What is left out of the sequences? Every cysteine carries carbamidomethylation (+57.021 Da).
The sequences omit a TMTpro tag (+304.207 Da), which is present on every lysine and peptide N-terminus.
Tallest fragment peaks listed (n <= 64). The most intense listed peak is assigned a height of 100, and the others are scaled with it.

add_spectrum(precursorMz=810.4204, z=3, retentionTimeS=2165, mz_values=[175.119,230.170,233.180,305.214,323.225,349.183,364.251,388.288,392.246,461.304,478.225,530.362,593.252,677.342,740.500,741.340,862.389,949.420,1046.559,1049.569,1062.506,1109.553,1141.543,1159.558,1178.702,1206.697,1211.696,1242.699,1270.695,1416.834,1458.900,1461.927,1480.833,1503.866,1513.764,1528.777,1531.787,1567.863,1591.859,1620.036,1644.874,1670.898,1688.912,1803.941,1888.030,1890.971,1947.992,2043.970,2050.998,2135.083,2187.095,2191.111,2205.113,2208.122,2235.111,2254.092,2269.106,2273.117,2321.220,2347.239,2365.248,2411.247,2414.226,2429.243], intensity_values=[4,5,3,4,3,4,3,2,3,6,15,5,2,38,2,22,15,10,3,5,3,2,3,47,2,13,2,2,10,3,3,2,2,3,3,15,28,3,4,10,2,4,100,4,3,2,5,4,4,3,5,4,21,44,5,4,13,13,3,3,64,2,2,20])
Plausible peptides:
  SM(ox)SDPKPLSPTADESSR (near certain)
Theoretical neutral mass: 2428.2401 Da; Error: -0.3 ppm; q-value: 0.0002; Protein: Protein piccolo (Pclo, Q9JKS6); Organism: Rattus norvegicus; Residues whose order the peaks leave open: P10-A12
Peak labels: y1 175.119, whole tag 305.214, y3 349.183, a1 364.251, b1 392.246, y4 478.225, internal-PK 530.362, y5 593.252, b4-CH4SO 677.342, internal-PKPL 740.500, b4 741.340, y8 862.389, y9 949.420, y10 1062.506, y11-H2O 1141.543, y11 1159.558, b6-CH4SO 1206.697, a6 1242.699, b6 1270.695, b8-CH4SO 1416.834, b8 1480.833, b9-CH4SO 1503.866, b9 1567.863, y12 1591.859, y13-H2O 1670.898, y13 1688.912, y14 1803.941, b13-CH4SO 1888.030, y15 1890.971, parent 2429.243

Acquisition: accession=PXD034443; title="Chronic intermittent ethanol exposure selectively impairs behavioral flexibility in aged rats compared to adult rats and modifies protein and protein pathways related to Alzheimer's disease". Taxonomy: Rattus norvegicus. Recorded for this sample: material: hippocampus; time: aged (70 weeks old at start); tmt mix: ethanol gavage and water gavage rats; fraction: 21. Digestion was done with trypsin. Which instrument? Q Exactive HF.